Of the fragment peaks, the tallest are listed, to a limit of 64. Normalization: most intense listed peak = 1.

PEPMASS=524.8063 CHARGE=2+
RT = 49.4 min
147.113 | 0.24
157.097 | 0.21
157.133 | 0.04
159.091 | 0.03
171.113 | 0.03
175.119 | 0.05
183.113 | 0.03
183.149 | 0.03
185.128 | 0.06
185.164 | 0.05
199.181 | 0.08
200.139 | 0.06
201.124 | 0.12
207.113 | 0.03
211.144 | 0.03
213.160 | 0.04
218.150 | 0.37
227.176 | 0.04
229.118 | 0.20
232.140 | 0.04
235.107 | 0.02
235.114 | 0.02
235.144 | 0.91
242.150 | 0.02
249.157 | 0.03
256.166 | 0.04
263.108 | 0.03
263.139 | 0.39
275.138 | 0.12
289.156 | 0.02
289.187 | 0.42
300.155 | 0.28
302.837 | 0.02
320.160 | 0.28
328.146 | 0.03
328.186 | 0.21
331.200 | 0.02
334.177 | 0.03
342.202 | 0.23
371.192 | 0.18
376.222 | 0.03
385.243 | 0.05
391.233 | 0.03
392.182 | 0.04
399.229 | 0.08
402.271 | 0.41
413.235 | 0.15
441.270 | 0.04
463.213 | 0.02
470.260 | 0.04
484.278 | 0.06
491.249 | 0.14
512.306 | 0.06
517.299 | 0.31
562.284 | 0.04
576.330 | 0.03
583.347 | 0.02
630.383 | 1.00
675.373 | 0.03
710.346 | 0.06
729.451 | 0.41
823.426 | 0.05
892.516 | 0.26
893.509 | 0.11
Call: GVYVLDLAAK (almost certain, 99%)
Mods: none | Monoisotopic mass: 1047.5964 Da | Precursor mass error: +1.5 ppm | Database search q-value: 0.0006 | Organism: Homo sapiens | Neutral mass: 1047.598 Da
Assignments: 630.383 = y6; 235.144 = internal VY-28; 289.187 = y3; 402.271 = y4; 729.451 = y7; 263.139 = internal VY; 218.150 = y2; 517.299 = y5; 320.160 = b3; 300.155 = internal DLA; 892.516 = y8; 147.113 = y1; 342.202 = internal LDL; 157.097 = b2; 328.186 = internal VLD; 229.118 = internal LD; 371.192 = internal DLAA; 491.249 = internal YVLD; 201.124 = y2-17; 200.139 = y2-18; 185.128 = internal LA; 185.164 = internal VL-28; 385.243 = y4-17; 256.166 = internal LAA; 441.270 = internal VLDL; 157.133 = internal LA-28; 213.160 = internal VL; 376.222 = internal YVL

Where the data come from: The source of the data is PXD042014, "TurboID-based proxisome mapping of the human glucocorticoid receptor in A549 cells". This one is from Homo sapiens. Sample details: strain: A549; material: cells; extract: streptavidin pull-down of biotinylated proteins. Protein digestion was performed with trypsin. The instrument in this experiment was Q Exactive HF; ions were fragmented by HCD.